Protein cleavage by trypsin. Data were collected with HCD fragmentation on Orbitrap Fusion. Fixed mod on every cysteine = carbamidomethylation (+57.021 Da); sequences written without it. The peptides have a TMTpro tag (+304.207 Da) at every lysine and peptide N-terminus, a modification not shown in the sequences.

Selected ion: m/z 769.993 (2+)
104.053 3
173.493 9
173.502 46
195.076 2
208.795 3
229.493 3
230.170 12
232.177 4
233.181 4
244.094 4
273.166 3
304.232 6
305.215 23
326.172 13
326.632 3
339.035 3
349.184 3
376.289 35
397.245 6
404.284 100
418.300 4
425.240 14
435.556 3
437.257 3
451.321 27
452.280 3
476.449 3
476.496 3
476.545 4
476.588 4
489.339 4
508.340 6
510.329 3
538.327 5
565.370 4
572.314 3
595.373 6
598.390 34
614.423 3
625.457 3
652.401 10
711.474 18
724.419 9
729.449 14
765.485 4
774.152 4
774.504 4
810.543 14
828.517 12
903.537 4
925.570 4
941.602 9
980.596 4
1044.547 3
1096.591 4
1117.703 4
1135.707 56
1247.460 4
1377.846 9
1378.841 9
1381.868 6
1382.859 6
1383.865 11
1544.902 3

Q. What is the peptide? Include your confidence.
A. VPLDVIFK
ID confidence: 0.99

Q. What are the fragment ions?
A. 451.321 (y1); 598.390 (y2); 711.474 (y3); 810.543 (y4); 925.570 (y5); 1135.707 (y7); 404.284 (b1); 614.423 (b3); 729.449 (b4); 828.517 (b5); 941.602 (b6); 1117.703 (y7-H2O); 376.289 (a1); 326.172 (internal PLD); 425.240 (internal PLDV); 538.327 (internal PLDVI); 305.215 (tag ion)
Probable second peptide in the scan: LAYLSDEMNEIESGK (3+), giving 489.339 (b2); 508.340 (y2); 595.373 (y3); 652.401 (b3); 724.419 (y4); 765.485 (b4); 1096.591 (b7)